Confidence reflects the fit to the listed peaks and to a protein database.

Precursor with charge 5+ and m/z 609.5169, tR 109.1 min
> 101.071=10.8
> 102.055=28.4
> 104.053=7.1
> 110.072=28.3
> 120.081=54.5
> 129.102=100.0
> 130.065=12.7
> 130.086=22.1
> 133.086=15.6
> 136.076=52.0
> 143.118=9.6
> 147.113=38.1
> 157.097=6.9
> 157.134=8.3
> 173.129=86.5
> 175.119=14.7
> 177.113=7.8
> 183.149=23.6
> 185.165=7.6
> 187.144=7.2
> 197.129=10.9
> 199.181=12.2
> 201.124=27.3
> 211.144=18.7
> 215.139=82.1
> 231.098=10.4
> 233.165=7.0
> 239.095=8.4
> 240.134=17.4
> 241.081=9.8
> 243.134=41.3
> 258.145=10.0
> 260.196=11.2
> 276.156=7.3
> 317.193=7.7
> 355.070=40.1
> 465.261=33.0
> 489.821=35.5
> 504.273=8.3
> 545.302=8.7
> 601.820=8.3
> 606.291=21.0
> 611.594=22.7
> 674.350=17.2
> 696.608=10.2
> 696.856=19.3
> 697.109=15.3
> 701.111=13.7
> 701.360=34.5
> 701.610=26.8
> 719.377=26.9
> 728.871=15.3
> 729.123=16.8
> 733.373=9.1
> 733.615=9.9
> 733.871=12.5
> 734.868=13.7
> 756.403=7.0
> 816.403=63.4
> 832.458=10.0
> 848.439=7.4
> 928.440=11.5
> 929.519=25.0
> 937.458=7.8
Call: LEEEGDRVITYLDHSTQKPLIAC(+57.02)VEK
Confidence: strong
PTMs: carbamidomethylation on C23
Calculated mass: 3042.5332 Da
Error: +4.9 ppm
Matched intensity: 43%
Backbone bonds with an ion: 9 of 25
Protein match: Cullin-4A (CUL4A, Q13619)
Location: 267-292
Taxon: Homo sapiens
Measured neutral mass: 3042.548 Da
Order taken from the database: L1-E2, E3-V8, I9-D13, H14-K18, A22-V24
Labelled peaks:
> 101.071=10.8 (immonium Q)
> 102.055=28.4 (immonium E)
> 104.053=7.1 (n/a)
> 110.072=28.3 (immonium H)
> 120.081=54.5 (n/a)
> 129.102=100.0 (y1-H2O)
> 130.065=12.7 (n/a)
> 130.086=22.1 (y1-NH3)
> 133.086=15.6 (n/a)
> 136.076=52.0 (immonium Y)
> 143.118=9.6 (n/a)
> 147.113=38.1 (y1)
> 157.097=6.9 (n/a)
> 157.134=8.3 (n/a)
> 173.129=86.5 (n/a)
> 175.119=14.7 (n/a)
> 177.113=7.8 (n/a)
> 183.149=23.6 (n/a)
> 185.165=7.6 (n/a)
> 187.144=7.2 (n/a)
> 197.129=10.9 (n/a)
> 199.181=12.2 (n/a)
> 201.124=27.3 (n/a)
> 211.144=18.7 (n/a)
> 215.139=82.1 (a2)
> 231.098=10.4 (n/a)
> 233.165=7.0 (n/a)
> 239.095=8.4 (n/a)
> 240.134=17.4 (n/a)
> 241.081=9.8 (n/a)
> 243.134=41.3 (b2)
> 258.145=10.0 (y2-H2O)
> 260.196=11.2 (n/a)
> 276.156=7.3 (y2)
> 317.193=7.7 (n/a)
> 355.070=40.1 (n/a)
> 465.261=33.0 (y8²⁺)
> 489.821=35.5 (n/a)
> 504.273=8.3 (y13³⁺)
> 545.302=8.7 (n/a)
> 601.820=8.3 (n/a)
> 606.291=21.0 (y5)
> 611.594=22.7 (n/a)
> 674.350=17.2 (n/a)
> 696.608=10.2 (n/a)
> 696.856=19.3 (n/a)
> 697.109=15.3 (n/a)
> 701.111=13.7 (n/a)
> 701.360=34.5 (y6-H2O)
> 701.610=26.8 (n/a)
> 719.377=26.9 (y6)
> 728.871=15.3 (n/a)
> 729.123=16.8 (n/a)
> 733.373=9.1 (n/a)
> 733.615=9.9 (n/a)
> 733.871=12.5 (n/a)
> 734.868=13.7 (n/a)
> 756.403=7.0 (n/a)
> 816.403=63.4 (n/a)
> 832.458=10.0 (y7)
> 848.439=7.4 (n/a)
> 928.440=11.5 (b8)
> 929.519=25.0 (y8)
> 937.458=7.8 (n/a)

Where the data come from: The specimen is from Homo sapiens. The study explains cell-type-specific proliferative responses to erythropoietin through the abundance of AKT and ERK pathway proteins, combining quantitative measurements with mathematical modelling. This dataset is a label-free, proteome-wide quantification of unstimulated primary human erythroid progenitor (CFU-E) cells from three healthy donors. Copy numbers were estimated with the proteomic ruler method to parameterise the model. Conditions of this sample: strain: primary erythroid progenitor (CFU-E) cells; material: whole cell lysate; clinical group: healthy donor; treatment: unstimulated, growth factor deprived; method: label-free LC-MS/MS, Q Exactive. The protease used was trypsin. Fragmentation used: HCD.